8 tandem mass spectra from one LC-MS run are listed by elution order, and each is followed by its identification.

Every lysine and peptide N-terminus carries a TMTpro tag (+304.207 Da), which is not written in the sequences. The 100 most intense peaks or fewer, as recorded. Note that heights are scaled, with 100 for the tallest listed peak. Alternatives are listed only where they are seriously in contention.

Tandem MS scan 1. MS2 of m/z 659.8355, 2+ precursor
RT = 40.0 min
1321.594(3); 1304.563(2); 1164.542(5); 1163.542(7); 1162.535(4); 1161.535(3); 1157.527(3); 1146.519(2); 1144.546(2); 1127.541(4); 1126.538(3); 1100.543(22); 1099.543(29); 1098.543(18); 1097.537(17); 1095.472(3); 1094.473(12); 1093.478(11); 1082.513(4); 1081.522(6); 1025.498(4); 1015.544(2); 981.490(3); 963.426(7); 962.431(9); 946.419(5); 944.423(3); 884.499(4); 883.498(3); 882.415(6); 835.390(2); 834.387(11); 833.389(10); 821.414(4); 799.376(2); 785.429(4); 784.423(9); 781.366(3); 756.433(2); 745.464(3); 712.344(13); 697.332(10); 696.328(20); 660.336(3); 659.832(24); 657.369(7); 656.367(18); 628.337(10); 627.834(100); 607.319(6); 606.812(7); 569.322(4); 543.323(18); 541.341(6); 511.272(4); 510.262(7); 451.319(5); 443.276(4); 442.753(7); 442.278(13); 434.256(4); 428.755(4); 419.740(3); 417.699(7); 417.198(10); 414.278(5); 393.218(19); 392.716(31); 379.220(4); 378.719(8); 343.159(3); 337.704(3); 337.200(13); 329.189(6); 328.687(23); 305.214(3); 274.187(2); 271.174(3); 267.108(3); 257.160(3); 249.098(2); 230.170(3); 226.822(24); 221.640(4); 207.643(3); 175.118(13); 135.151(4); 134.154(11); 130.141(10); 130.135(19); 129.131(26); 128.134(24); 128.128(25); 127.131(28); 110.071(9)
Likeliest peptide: EYDSM[+15.9949]VVR
Estimated probability: 0.90
Competing matches: none
Modified residues: oxidation on M5
Formula: C50[13C]7H92N12[15N]2O19S
Monoisotopic mass: 1317.6559 Da
Bond coverage: 6 of 7
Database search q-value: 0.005
Residues the ladder does not order: Y2-D3
Peaks accounted for: y1+ 175.12, y2+ 274.19, b1+ 434.26, b3+ 712.34, b4+ 799.38, b5+ 946.42, b7+ 1144.55, y2-NH3+ 257.16, y5-CH4SO+ 543.32, y7-CH4SO+ 821.41, b4-H2O+ 781.37, b5-CH4SO+ 882.42, b7-H2O+ 1126.54, a2+ 569.32, p-CH4SO++ 627.83, p++ 659.83, intact tag 305.21, tag reporter 127.13, tag reporter 128.13, tag reporter 128.13, tag reporter 129.13, tag reporter 130.14, tag reporter 130.14, tag reporter 134.15, tag reporter 135.15, p-CH4SO++ iso1 628.34, p++ iso1 660.34, b7-H2O+ iso1 1127.54
Probably mixed in: HVDQVMEHGEYATR [z=3] - y4+ 510.26, b2+ 541.34, b3+ 656.37, y6+ 696.33, b4+ 784.42, y7+ 833.39, b5+ 883.50, y8+ 962.43

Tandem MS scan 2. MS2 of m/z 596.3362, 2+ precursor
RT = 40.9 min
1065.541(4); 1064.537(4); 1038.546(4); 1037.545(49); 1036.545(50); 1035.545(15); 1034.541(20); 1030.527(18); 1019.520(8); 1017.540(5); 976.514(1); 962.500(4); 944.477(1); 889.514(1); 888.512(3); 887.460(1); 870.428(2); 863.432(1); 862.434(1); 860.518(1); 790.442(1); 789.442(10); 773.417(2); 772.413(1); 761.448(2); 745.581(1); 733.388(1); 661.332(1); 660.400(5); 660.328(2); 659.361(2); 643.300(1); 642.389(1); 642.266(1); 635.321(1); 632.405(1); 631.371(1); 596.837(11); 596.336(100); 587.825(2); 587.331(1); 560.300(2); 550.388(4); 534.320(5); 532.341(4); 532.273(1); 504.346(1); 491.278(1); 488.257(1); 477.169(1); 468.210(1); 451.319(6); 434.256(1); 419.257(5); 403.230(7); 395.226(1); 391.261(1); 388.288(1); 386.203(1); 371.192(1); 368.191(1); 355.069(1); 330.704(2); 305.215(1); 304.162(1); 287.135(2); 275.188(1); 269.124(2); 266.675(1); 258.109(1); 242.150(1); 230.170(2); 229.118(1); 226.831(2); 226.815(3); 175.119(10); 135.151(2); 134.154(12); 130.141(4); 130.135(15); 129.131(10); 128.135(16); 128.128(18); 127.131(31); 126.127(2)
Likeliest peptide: NLQEVER
Estimated probability: 0.99
Competing matches: none
Modified residues: only the fixed ones
Formula: C44[13C]7H87N13[15N]2O17
Monoisotopic mass: 1190.6580 Da
Bond coverage: 6 of 6
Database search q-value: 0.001
Residues the ladder does not order: none
Peaks accounted for: y1+ 175.12, y2+ 304.16, y3+ 403.23, y4+ 532.27, y5+ 660.33, y6+ 773.42, b1+ 419.26, b2+ 532.34, b3+ 660.40, b4+ 789.44, b5+ 888.51, y2-NH3+ 287.14, y3-NH3+ 386.20, y5-NH3+ 643.30, b3-H2O+ 642.39, b4-NH3+ 772.41, a1+ 391.26, a2+ 504.35, a3+ 632.41, a4+ 761.45, a5+ 860.52, p-H2O++ 587.33, p-NH3++ 587.83, p++ 596.34, internal-LQE 371.19, intact tag 305.22, tag reporter 126.13, tag reporter 127.13, tag reporter 128.13, tag reporter 128.14, tag reporter 129.13, tag reporter 130.14, tag reporter 130.14, tag reporter 134.15, tag reporter 135.15, p++ iso1 596.84, y5+ iso1 661.33, b4+ iso1 790.44, b5+ iso1 889.51

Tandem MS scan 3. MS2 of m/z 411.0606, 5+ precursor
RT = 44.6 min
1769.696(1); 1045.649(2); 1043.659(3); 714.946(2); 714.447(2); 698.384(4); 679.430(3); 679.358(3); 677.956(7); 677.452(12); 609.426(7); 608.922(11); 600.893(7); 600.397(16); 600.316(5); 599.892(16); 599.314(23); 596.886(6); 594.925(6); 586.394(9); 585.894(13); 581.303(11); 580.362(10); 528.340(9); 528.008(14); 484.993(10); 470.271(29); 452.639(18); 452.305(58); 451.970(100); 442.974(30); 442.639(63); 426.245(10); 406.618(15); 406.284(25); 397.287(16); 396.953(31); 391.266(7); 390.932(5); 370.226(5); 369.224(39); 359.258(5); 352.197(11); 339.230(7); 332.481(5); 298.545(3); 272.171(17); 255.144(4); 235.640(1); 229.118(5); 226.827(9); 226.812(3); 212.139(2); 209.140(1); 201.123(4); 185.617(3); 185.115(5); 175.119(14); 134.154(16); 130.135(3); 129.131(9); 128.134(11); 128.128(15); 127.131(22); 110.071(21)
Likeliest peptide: KRPLLHVETPPR
Estimated probability: 0.99
Competing matches: none
Modified residues: only the fixed ones
Formula: C81[13C]14H161N23[15N]4O22
Monoisotopic mass: 2050.2661 Da
Bond coverage: 8 of 11
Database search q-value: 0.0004
Residues the ladder does not order: K1-R2, P3-L5
Peaks accounted for: y1+ 175.12, y2+ 272.17, y3+ 369.22, y3++ 185.12, y4+ 470.27, y4++ 235.64, y5+ 599.31, y6+ 698.38, b2+++ 298.55, b5++ 608.92, b5+++ 406.28, b6++ 677.45, b6+++ 451.97, b7+++ 484.99, b8+++ 528.01, y2-NH3+ 255.14, y3-NH3+ 352.20, y5-H2O+ 581.30, internal-VE-CO 201.12, internal-VE 229.12, imm(H) 110.07, tag reporter 127.13, tag reporter 128.13, tag reporter 128.13, tag reporter 129.13, tag reporter 130.14, tag reporter 134.15, y3++ iso1 185.62, y3+ iso1 370.23, b5+++ iso1 406.62, b6+++ iso1 452.31, b6+++ iso2 452.64, b8+++ iso1 528.34, y5+ iso1 600.32, b5++ iso1 609.43, b6++ iso1 677.96

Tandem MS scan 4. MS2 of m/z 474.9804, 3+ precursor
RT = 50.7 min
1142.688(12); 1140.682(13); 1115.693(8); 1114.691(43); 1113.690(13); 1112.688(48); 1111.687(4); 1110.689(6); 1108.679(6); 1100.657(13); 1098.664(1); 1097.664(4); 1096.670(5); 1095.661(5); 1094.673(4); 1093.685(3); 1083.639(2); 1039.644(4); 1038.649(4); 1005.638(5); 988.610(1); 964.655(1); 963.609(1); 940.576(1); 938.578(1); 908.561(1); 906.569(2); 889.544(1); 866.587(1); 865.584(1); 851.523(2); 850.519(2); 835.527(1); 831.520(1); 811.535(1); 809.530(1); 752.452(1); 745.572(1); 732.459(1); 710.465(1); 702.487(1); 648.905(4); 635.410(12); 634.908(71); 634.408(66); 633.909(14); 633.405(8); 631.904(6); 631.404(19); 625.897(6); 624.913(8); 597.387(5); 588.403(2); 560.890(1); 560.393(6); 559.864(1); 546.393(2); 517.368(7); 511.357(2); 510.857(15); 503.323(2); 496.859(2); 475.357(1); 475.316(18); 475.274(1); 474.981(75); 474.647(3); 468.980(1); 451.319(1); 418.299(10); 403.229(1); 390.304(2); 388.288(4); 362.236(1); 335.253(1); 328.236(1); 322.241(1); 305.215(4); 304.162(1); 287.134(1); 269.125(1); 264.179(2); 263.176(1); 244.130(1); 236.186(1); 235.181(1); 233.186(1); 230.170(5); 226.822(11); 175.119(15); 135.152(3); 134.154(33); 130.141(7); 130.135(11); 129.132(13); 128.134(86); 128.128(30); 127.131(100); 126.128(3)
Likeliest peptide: IVAKVER
Estimated probability: 0.99
Competing matches: none
Modified residues: only the fixed ones
Formula: C52[13C]14H117N13[15N]4O16
Monoisotopic mass: 1421.9215 Da
Bond coverage: 6 of 6
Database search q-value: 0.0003
Residues the ladder does not order: none
Peaks accounted for: y1+ 175.12, y2+ 304.16, y3+ 403.23, y4+ 835.53, y5+ 906.57, y6+ 1005.64, y6++ 503.32, b1+ 418.30, b2+ 517.37, b3+ 588.40, b4++ 510.86, b5++ 560.39, b6++ 624.91, y2-NH3+ 287.13, y5-NH3+ 889.54, y6-NH3+ 988.61, a1+ 390.30, p-H2O+++ 468.98, p+++ 474.98, intact tag 305.22, tag reporter 126.13, tag reporter 127.13, tag reporter 128.13, tag reporter 128.13, tag reporter 129.13, tag reporter 130.14, tag reporter 130.14, tag reporter 134.15, tag reporter 135.15, p+++ iso1 475.32, b4++ iso1 511.36, b5++ iso1 560.89

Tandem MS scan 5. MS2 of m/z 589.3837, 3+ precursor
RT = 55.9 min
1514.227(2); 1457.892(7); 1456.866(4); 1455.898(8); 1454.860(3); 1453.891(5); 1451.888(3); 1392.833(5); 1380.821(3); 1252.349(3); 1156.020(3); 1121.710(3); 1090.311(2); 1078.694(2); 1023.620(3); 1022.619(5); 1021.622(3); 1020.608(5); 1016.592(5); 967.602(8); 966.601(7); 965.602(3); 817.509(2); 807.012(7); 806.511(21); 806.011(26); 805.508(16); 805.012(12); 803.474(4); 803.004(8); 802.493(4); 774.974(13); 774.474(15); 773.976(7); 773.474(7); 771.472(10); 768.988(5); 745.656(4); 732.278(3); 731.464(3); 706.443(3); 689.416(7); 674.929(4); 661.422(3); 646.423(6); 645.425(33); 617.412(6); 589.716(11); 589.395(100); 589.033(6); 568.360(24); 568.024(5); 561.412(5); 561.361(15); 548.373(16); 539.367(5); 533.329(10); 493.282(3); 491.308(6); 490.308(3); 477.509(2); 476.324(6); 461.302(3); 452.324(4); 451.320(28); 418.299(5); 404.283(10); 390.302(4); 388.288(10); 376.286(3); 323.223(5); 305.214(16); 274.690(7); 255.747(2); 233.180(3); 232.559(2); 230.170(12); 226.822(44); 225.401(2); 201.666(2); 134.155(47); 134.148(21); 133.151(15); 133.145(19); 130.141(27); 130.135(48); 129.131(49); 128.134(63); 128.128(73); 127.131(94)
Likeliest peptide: LDGVKPPK
Estimated probability: 0.99
Competing matches: none
Modified residues: only the fixed ones
Formula: C63[13C]21H143N13[15N]6O20
Monoisotopic mass: 1765.1283 Da
Bond coverage: 6 of 7
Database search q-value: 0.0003
Residues the ladder does not order: G3-V4
Peaks accounted for: y1+ 451.32, y2+ 548.37, y2++ 274.69, y3+ 645.43, y4++ 539.37, y6++ 617.41, y7++ 674.93, b1+ 418.30, b2+ 533.33, b4+ 689.42, b5+ 1121.71, b5++ 561.36, a1+ 390.30, a4+ 661.42, intact tag 305.21, tag reporter 127.13, tag reporter 128.13, tag reporter 128.13, tag reporter 129.13, tag reporter 130.14, tag reporter 130.14, tag reporter 133.15, tag reporter 133.15, tag reporter 134.15, tag reporter 134.16, y1+ iso1 452.32, y3+ iso1 646.42

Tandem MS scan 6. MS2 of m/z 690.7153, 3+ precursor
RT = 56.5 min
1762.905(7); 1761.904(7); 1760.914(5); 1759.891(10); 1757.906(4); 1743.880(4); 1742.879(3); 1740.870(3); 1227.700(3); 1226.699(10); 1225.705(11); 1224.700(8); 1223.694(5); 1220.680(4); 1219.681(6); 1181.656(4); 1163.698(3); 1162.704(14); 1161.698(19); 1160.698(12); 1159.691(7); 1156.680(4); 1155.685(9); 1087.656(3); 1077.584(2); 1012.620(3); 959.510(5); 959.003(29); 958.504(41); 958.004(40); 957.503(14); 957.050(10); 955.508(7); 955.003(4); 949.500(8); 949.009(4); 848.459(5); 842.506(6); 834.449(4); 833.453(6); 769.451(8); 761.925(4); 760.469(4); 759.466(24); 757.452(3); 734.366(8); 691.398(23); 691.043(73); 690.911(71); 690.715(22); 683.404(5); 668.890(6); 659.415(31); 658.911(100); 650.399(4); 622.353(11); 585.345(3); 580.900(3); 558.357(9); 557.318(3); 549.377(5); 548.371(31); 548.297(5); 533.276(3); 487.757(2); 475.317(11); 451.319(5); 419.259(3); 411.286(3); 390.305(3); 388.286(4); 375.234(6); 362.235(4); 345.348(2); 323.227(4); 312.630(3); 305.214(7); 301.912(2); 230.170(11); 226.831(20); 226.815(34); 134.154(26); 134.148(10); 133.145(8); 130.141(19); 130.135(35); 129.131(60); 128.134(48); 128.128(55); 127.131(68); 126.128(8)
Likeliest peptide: NEADEKLSAELSR
Estimated probability: 0.90
Competing matches: none
Modified residues: only the fixed ones
Formula: C75[13C]14H150N20[15N]4O31
Monoisotopic mass: 2069.1250 Da
Bond coverage: 4 of 12
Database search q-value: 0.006
Residues the ladder does not order: A3-D4, E5-E10, L11-R13
Peaks accounted for: y3+ 375.23, y9++ 668.89, y11++ 761.93, b1+ 419.26, b2+ 548.30, b4+ 734.37, b10++ 848.46, p+++ 690.72, intact tag 305.21, tag reporter 126.13, tag reporter 127.13, tag reporter 128.13, tag reporter 128.13, tag reporter 129.13, tag reporter 130.14, tag reporter 130.14, tag reporter 133.15, tag reporter 134.15, tag reporter 134.15

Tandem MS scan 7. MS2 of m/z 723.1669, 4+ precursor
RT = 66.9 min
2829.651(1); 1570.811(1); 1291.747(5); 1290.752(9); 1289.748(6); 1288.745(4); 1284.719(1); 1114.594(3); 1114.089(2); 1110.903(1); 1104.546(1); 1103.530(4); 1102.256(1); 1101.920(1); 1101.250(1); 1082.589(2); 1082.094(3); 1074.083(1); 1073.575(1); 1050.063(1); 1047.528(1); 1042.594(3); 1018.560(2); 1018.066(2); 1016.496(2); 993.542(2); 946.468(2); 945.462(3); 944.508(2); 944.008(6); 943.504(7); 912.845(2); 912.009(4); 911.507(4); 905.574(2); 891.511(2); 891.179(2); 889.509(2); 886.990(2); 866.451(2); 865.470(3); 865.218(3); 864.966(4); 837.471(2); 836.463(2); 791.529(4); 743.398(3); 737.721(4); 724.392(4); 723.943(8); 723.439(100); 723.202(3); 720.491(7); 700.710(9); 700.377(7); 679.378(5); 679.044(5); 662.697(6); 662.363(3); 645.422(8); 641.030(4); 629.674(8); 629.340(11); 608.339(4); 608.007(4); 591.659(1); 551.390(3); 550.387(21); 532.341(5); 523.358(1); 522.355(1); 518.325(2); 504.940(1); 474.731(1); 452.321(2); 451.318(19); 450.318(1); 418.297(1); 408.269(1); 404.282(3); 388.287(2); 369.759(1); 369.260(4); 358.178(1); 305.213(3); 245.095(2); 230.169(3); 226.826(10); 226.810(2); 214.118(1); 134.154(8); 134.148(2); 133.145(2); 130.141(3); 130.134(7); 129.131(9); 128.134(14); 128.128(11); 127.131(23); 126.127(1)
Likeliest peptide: KPGM[+15.9949]DRSDLFNVNAGIVK
Estimated probability: 0.90
Competing matches: none
Modified residues: oxidation on M4
Formula: C109[13C]21H216N28[15N]6O36S
Monoisotopic mass: 2888.6364 Da
Bond coverage: 8 of 17
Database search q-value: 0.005
Residues the ladder does not order: P2-N11
Peaks accounted for: y1+ 451.32, y2+ 550.39, y4+ 720.49, y5+ 791.53, y6+ 905.57, b1++ 369.26, b11++ 943.50, b11+++ 629.34, b12+++ 662.36, b13++ 1050.06, b13+++ 700.38, b15++ 1114.09, intact tag 305.21, tag reporter 126.13, tag reporter 127.13, tag reporter 128.13, tag reporter 128.13, tag reporter 129.13, tag reporter 130.13, tag reporter 130.14, tag reporter 133.15, tag reporter 134.15, tag reporter 134.15, b1++ iso1 369.76, y1+ iso1 452.32, y2+ iso1 551.39, b11+++ iso1 629.67, b12+++ iso1 662.70, b13+++ iso1 700.71, b11++ iso1 944.01, b11++ iso2 944.51, b15++ iso1 1114.59

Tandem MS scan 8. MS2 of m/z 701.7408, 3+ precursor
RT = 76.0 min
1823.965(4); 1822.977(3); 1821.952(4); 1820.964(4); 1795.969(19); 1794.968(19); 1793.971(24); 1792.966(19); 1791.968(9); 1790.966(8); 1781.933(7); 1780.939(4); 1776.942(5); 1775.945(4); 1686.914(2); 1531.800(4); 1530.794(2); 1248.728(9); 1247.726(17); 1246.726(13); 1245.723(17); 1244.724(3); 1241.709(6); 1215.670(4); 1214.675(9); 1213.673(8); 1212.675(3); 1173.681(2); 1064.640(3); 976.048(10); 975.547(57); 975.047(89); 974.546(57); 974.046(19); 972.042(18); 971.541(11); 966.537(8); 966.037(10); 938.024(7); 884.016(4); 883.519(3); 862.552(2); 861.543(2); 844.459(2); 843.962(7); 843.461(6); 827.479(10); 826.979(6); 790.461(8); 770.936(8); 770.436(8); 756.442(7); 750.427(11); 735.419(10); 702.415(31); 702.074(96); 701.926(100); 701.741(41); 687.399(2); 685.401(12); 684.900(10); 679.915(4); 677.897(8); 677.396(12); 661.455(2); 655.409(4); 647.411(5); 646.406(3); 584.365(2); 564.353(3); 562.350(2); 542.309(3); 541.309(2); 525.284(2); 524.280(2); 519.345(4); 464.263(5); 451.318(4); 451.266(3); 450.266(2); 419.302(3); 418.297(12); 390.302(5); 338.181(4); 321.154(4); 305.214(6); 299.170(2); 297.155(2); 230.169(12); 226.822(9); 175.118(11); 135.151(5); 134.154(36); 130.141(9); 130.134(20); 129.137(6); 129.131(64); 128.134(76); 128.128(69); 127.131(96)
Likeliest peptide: LTTDKGEWLLYR
Estimated probability: 0.99
Competing matches: none
Modified residues: only the fixed ones
Formula: C85[13C]14H157N19[15N]4O26
Monoisotopic mass: 2102.2021 Da
Bond coverage: 9 of 11
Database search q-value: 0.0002
Residues the ladder does not order: T3-D4, G6-E7
Peaks accounted for: y1+ 175.12, y2+ 338.18, y3+ 451.27, y4+ 564.35, y5+ 750.43, y8++ 684.90, y11++ 843.46, b1+ 418.30, b2+ 519.35, b4+ 735.42, b5++ 584.37, b7++ 677.40, b8++ 770.44, b9++ 826.98, b10++ 883.52, y2-NH3+ 321.15, a1+ 390.30, p+++ 701.74, intact tag 305.21, tag reporter 127.13, tag reporter 128.13, tag reporter 128.13, tag reporter 129.13, tag reporter 129.14, tag reporter 130.13, tag reporter 130.14, tag reporter 134.15, tag reporter 135.15, b1+ iso1 419.30, b7++ iso1 677.90, y8++ iso1 685.40, p+++ iso1 702.07, b8++ iso1 770.94, b9++ iso1 827.48, y11++ iso1 843.96, y11++ iso2 844.46, b10++ iso1 884.02
Probably mixed in: GTVIDHIPAQIGFK [z=3] - y1+ 451.32, b3+ 562.35, y3+ 655.41, b5+ 790.46, y7+ 1064.64

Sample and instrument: Proteolytic enzyme: trypsin. The experiment used Orbitrap Fusion Lumos as its mass spectrometer.